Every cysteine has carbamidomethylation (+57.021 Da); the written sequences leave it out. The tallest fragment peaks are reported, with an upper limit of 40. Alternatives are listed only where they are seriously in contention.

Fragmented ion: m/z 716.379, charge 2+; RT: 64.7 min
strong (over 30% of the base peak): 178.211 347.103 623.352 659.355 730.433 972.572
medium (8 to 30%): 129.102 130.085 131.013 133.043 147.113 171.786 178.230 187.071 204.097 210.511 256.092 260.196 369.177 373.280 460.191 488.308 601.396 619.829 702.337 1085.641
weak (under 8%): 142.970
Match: ADCIK(+114.04)EIDLLK - 0.99
Modified residues: a diglycine remnant of ubiquitin on K5; Molecular formula: C61H106N16O21S; Theoretical neutral mass: 1430.7439 Da; Bond coverage: 9 of 10; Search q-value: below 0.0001; Source protein: Serine/threonine-protein kinase Nek7 (NEK7, Q8TDX7); Protein positions: 77-87; Precursor neutral mass: 1430.743 Da; Residues whose order the peaks leave open: A1-D2
Fragment ions:
mz,ion
972.572,y7
347.103,b3
730.433,y6
623.352,y9 2+
488.308,y4
1085.641,y8
601.396,y5
147.113,y1
129.102,y1-H2O
373.280,y3
460.191,b4
187.071,b2
133.043,C(cam) immonium
702.337,b5
260.196,y2
130.085,y1-NH3

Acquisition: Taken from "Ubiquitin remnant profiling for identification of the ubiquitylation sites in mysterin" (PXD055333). The sample comes from Homo sapiens. The study maps ubiquitylation sites in the ubiquitin ligase mysterin by ubiquitin remnant (K-ε-GG) profiling. HEK293T cells transiently expressed FLAG-tagged wild-type mysterin or its RING finger, RZ finger, ATPase, or combined mutants, or an empty mock control, each in duplicate. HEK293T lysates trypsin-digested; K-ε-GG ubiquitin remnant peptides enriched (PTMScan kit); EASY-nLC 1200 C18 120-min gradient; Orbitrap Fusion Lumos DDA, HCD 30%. Sample conditions: strain: HEK293T; material: cells; genotype: mysterin RING finger mutant (H4014N) overexpression; extract: K-ε-GG ubiquitin remnant peptide enrichment. Digestion of the proteins employed trypsin. Mass spectrometer Orbitrap Fusion Lumos, fragmentation HCD.